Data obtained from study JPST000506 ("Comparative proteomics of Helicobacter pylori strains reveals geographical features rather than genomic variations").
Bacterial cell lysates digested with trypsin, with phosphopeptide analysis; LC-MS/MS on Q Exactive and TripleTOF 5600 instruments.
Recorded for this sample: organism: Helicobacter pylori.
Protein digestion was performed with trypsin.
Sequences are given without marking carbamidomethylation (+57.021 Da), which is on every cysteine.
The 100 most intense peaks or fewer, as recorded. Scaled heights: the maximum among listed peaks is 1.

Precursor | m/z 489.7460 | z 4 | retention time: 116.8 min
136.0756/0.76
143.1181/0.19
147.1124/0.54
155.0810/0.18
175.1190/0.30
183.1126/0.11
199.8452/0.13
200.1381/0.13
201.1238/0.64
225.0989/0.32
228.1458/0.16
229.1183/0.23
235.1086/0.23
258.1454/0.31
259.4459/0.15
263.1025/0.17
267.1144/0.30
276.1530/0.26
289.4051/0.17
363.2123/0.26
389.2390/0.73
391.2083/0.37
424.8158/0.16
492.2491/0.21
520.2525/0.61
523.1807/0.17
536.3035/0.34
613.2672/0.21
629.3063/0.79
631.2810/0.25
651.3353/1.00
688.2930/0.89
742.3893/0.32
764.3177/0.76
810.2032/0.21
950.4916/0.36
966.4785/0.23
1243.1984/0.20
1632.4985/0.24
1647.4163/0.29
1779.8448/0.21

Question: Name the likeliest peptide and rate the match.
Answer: RAYEEDILSHIYQYR
How sure: very high
Competing matches: none in contention

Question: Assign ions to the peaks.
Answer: 175.12: y1 | 629.31: y4 | 742.39: y5 | 966.48: y7 | 228.15: b2 | 391.21: b3 | 520.25: b4 | 764.32: b6 | 631.28: b5-H2O | 363.21: a3 | 136.08: immonium Y

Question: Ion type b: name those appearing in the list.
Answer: b2, b3, b4 and b6.